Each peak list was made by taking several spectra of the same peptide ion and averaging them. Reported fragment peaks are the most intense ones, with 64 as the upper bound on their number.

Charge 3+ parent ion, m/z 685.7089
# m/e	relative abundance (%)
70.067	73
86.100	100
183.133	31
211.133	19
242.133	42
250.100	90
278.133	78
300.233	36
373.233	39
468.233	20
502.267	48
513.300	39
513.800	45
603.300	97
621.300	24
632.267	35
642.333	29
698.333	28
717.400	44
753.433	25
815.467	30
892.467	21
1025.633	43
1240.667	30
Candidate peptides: {"NYPATIIQEPLVLTEPTR": "90%"}
PTMs: none; Formula: C93H151N23O29; Theoretical neutral mass: 2054.1048 Da; Share of listed intensity explained: 54%; Organism: Rattus norvegicus; Order not fixed by the main ion series: N1-E9, P10-L11, V12-L13, P16-R18
Assignments: 86.10 -> Imm-L/I; 603.30 -> y5+; 70.07 -> Imm-P; 502.27 -> y4+; 513.80 -> y9++ isotope; 1025.63 -> y9+; 513.30 -> y9++; 373.23 -> y3+; 1240.67 -> b11+; 815.47 -> y7+; 642.33 -> b6-H2O+

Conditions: The analysed material came from Rattus norvegicus. Fragmented by CID.